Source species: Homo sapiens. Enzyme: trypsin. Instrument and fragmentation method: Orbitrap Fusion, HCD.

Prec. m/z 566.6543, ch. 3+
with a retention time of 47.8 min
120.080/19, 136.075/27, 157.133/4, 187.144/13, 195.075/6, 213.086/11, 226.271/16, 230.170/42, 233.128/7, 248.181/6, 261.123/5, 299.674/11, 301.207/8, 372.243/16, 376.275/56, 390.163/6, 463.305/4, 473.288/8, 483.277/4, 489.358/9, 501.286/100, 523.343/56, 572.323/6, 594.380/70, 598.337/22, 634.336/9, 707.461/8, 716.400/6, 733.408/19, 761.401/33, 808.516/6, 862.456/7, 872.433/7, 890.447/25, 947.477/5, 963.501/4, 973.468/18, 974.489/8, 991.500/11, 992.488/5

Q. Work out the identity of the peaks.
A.
376.275 → y1 +K[TMT6plex]
523.343 → y2 +F
594.380 → y3 +A
707.461 → y4 +I
808.516 → y5 +T
301.207 → b1 +[TMT6plex]-A
372.243 → b2 +A
501.286 → b3 +E
598.337 → b4 +P
761.401 → b5 +Y
890.447 → b6 +E
991.500 → b7 +T
483.277 → b3-H2O
872.433 → b6-H2O
473.288 → a3
733.408 → a5
963.501 → a7
233.128 → internal PY-CO
261.123 → internal PY
390.163 → internal EPY
120.080 → imm(F)
136.075 → imm(Y)
230.170 → tag ion

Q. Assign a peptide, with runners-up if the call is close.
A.
1) [TMT6plex]-AAEPYETIAFK[TMT6plex] - 0.99

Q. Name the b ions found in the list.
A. b1, b2, b3, b4, b5, b6 and b7.

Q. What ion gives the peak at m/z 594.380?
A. You are looking at y3 at m/z 594.380, which corresponds to the last 3 residues (AFK), charge 1+.

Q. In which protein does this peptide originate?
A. Splicing factor 3A subunit 2 (SF3A2, Q15428), residues 172 to 182.

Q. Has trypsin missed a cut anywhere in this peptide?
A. None.